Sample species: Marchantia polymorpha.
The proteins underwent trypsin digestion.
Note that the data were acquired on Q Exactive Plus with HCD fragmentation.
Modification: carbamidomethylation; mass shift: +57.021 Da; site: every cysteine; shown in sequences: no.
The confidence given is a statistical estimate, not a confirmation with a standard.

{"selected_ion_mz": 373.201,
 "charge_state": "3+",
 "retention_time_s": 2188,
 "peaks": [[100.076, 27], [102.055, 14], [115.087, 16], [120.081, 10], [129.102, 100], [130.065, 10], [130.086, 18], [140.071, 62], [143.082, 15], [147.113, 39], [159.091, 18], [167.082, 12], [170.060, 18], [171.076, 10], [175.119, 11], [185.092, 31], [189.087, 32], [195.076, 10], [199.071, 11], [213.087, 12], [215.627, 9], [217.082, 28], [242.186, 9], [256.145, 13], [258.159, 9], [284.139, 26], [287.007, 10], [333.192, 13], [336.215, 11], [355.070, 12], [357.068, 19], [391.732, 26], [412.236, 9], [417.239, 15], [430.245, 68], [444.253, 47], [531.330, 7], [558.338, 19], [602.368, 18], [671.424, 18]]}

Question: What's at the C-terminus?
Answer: Lysine [K].

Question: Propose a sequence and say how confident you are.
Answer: ETSELKPWK
Confidence: near certain

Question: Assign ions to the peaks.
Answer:
102.06: a1
129.10: y1-H2O
130.09: y1-NH3
147.11: y1
159.09: imm W
213.09: b2-H2O
215.63: y3 2+
333.19: y2
336.22: y5 2+
391.73: y6-H2O 2+
412.24: y3-H2O
430.25: y3
444.25: y7 2+
558.34: y4
671.42: y5